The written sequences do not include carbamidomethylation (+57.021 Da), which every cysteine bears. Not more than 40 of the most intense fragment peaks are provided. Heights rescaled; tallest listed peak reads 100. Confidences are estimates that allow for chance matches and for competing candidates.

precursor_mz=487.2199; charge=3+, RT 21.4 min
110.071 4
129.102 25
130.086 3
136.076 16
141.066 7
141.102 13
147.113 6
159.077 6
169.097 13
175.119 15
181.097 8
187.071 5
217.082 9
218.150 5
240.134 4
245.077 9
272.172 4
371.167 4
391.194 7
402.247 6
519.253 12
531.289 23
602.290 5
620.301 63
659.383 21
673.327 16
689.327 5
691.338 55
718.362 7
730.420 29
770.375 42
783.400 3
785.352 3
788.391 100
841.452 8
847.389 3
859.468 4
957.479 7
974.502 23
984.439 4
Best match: YQPSHQEEQDAK - strong, 90%
PTMs: none
Chemical formula: C61H90N18O24
Calculated mass: 1458.6375 Da
Order not fixed by the main ion series: Y1-S4, H5-Q6, E7-D10
Fragment matches: 110.071 = Imm-H, 129.102 = y1-18, 130.086 = y1-17, 136.076 = Imm-Y, 147.113 = y1, 218.150 = y2, 371.167 = b6^2+, 984.439 = y8
Likely also present: ADPATQTDR, charge 2, m/z 487.73; its peaks: 175.119 = y1, 187.071 = b2, 391.194 = y3, 519.253 = y4, 620.301 = y5, 691.338 = y6, 788.391 = y7

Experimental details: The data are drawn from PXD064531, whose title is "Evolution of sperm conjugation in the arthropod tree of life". Proteins were cut into peptides with trypsin. Analysis was carried out on Orbitrap Fusion Lumos.